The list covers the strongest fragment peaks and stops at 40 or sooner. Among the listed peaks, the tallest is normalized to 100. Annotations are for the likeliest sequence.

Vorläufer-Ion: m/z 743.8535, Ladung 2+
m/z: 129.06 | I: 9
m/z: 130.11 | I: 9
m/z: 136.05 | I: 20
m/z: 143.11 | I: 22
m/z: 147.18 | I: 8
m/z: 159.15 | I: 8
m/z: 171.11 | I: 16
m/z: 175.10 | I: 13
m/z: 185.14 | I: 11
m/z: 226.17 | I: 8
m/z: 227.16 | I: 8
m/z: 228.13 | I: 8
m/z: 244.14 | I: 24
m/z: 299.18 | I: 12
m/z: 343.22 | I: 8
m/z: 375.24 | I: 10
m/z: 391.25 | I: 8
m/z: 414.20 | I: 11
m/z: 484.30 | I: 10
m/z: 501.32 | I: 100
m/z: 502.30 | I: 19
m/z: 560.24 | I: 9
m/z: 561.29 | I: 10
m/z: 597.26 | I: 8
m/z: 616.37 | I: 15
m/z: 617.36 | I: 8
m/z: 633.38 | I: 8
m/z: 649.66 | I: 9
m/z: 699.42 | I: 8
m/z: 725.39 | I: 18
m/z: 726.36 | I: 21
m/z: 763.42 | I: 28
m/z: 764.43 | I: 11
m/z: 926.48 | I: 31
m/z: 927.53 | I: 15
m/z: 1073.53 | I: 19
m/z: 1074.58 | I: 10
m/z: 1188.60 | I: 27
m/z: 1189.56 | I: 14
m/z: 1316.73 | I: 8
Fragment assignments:
y1	175.10
y4	501.32
y5	616.37
y6	763.42
y7	926.48
y8	1073.53
y9	1188.60
y10	1316.73
b2	171.11
b3	299.18
b4	414.20
b5	561.29
y4-NH3	484.30
y11-H2O(2+)	699.42
a2	143.11
imm Y	136.05
y4+i	502.30
y5+i	617.36
y6+i	764.43
y7+i	927.53
y8+i	1074.58
y9+i	1189.56
Candidates: {"AVQDFYFDPQTR": "99%"}
Formula: C68H95N17O21; Monoisotopic mass: 1485.6888 Da; Mass error: +2.4 ppm; Backbone bonds with an ion: 8 of 11; Protein match: Electron transfer protein, putative (Tb10.389.1140, Q388Y9); Protein's organism: Trypanosoma brucei; Neutral mass: 1485.692 Da; Order taken from the database: A1-V2, P9-T11

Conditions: Material from Trypanosoma brucei was analysed. Sample details: strain: procyclic form 29-13; material: mitochondrial extract; extract: streptavidin pulldown of biotinylated proteins; genotype: RESC6-TurboID, RESC14 RNAi. Digested with trypsin. The instrument in this experiment was Orbitrap Fusion Lumos; ions were fragmented by HCD. Fragments were measured at unit resolution, so match them within 0.5 m/z.